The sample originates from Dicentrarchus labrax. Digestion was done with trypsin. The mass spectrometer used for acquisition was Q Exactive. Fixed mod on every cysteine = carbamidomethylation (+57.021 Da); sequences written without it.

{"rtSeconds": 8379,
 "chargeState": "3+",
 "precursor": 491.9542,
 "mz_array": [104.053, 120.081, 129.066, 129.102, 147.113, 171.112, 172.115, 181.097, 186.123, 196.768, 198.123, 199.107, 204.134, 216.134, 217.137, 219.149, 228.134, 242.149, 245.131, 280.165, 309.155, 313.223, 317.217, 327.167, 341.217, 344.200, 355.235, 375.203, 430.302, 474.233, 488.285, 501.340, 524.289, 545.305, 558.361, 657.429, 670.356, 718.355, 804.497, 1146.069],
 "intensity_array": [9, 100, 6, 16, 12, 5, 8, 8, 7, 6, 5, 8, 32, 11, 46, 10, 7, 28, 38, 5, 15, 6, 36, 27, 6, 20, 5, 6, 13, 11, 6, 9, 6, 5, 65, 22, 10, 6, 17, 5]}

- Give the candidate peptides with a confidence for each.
  - MLVPTQFVGAIIGK [confident, 99%]

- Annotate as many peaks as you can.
  y_1+: 147.113
y_2+: 204.134
y_3+: 317.217
y_4+: 430.302
y_5+: 501.340
y_6+: 558.361
y_7+: 657.429
y_8+: 804.497
b_2+: 245.131
b_3+: 344.200
b_6+: 670.356
y_1-H2O+: 129.102
y_2-H2O+: 186.123
b_5-H2O+: 524.289
a_2+: 217.137
int GA: 129.066
int IG: 171.112
int PT-H2O: 181.097
int PT: 199.107
int VGA: 228.134
int GAI: 242.149
int PTQ-H2O: 309.155
int PTQ: 327.167
int VGAI: 341.217
int GAII: 355.235
int QFV: 375.203
int PTQF: 474.233
immonium M: 104.053
immonium F: 120.081